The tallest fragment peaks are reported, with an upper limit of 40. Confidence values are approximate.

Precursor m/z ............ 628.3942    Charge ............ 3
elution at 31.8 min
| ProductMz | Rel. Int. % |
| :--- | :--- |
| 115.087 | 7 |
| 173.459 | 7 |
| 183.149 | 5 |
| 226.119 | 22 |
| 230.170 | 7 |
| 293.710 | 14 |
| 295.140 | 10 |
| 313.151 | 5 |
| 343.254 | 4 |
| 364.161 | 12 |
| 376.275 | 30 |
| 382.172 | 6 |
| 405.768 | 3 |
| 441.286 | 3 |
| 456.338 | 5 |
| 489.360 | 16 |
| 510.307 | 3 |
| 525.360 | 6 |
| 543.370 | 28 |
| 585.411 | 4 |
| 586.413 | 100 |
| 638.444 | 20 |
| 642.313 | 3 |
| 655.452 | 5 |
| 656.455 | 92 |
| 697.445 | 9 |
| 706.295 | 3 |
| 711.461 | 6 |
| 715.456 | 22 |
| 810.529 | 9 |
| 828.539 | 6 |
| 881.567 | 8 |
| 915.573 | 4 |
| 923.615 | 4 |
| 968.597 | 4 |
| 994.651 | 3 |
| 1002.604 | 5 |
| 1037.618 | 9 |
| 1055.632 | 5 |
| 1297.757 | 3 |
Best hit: [TMT6plex]-ILSIPQSSLEPLK[TMT6plex]
Posterior probability: 0.99
Alternatives: -
PTMs: a TMT 6/10/11-plex tag on the N-terminus and a TMT 6/10/11-plex tag on K13
Molecular formula: C81[13C]8H153N17[15N]2O24
Calculated monoisotopic mass: 1882.1545 Da
Explained intensity: 87%
Bond coverage: 11 of 12
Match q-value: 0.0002
From protein: Long-chain-fatty-acid--CoA ligase ACSBG2 (ACSBG2, Q5FVE4)
Residues: 167-179
Species: Homo sapiens
Neutral mass: 1882.161 Da
Order taken from the database: P5-Q6
Labelled peaks: int(PQ) (226.119); cleaved tag (230.170); y3++ (293.710); int(PQS-H2O) (295.140); int(PQS) (313.151); b1 (343.254); y1 (376.275); y5-H2O++ (405.768); b2 (456.338); y2 (489.360); b3-H2O (525.360); b3 (543.370); y3 (586.413); b4-H2O (638.444); int(PQSSLE) (642.313); b4 (656.455); y4-H2O (697.445); y4 (715.456); y5-H2O (810.529); y5 (828.539); b6 (881.567); y6 (915.573); b7 (968.597); y7 (1002.604); b8-H2O (1037.618); b8 (1055.632); b10 (1297.757)

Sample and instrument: The sample under study is from Homo sapiens. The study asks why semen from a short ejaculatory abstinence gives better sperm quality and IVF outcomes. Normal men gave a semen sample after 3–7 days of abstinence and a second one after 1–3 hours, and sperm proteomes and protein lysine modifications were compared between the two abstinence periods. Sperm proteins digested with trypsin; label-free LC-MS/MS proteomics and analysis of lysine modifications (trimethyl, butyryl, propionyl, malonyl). Recorded for this sample: material: sperm from semen; clinical group: normal. The enzyme used for digestion was trypsin. The measurements used Orbitrap Fusion as the mass spectrometer and HCD for fragmentation.